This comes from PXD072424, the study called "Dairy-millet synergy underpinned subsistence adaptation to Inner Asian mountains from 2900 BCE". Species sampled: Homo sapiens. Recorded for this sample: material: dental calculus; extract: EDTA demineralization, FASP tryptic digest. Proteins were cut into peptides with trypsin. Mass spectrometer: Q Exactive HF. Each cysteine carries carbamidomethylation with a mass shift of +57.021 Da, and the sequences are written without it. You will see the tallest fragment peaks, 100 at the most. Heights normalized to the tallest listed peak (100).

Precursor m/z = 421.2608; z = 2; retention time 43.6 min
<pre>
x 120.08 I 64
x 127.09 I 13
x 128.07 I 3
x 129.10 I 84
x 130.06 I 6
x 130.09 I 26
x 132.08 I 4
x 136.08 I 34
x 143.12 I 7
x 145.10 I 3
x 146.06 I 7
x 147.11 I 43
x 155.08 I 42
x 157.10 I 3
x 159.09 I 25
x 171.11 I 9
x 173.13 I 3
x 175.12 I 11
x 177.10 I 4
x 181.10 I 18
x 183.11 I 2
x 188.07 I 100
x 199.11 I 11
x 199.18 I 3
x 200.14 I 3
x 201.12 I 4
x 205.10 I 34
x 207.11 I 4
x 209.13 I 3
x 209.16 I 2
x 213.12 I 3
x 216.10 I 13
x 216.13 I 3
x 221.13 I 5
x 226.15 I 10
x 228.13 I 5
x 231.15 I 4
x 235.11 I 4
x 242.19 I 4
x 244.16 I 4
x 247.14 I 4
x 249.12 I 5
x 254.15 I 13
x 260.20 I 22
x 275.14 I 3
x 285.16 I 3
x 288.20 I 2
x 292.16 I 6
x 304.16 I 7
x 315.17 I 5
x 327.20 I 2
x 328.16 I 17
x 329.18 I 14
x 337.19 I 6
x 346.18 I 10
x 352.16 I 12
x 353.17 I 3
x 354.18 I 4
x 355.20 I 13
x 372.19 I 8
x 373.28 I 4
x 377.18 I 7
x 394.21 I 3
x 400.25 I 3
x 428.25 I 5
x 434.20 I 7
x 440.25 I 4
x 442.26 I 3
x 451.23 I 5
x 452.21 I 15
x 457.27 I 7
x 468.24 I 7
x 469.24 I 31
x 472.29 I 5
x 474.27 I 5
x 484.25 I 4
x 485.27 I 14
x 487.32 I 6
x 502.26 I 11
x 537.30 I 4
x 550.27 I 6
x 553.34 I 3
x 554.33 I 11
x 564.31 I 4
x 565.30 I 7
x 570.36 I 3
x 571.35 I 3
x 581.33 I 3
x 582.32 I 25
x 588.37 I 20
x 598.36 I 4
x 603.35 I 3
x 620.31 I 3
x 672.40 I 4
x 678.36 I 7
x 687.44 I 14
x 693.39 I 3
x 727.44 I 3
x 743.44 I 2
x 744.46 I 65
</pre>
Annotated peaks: 129.10 y1-H2O | 744.46 y7 | 147.11 y1 | 155.08 b2 | 469.24 b5 | 130.09 y1-NH3 | 582.32 b6 | 260.20 y2 | 588.37 y5 | 452.21 b5-NH3 | 329.18 internal TNI | 687.44 y6 | 127.09 a2 | 355.20 b4 | 254.15 b3 | 554.33 a6 | 226.15 a3 | 372.19 internal GVTN | 565.30 b6-NH3 | 337.19 b4-H2O | 487.32 y4 | 451.23 b5-H2O | 428.25 internal VTNI | 315.17 internal VTN | 373.28 y3 | 242.19 y2-H2O | 564.31 b6-H2O | 244.16 y4++ | 442.26 internal TNIL | 570.36 y5-H2O | 727.44 y7-NH3 | 327.20 a4
Match: PGVTNILK
Match probability: 99%
Alternatives: none found
Modified residues: none
Precursor mass error: +0.2 ppm
Bond coverage: 7 of 7
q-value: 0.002
Protein's organism: Homo sapiens
Termini: one end was not made by the enzyme
Order not fixed by the main ion series: none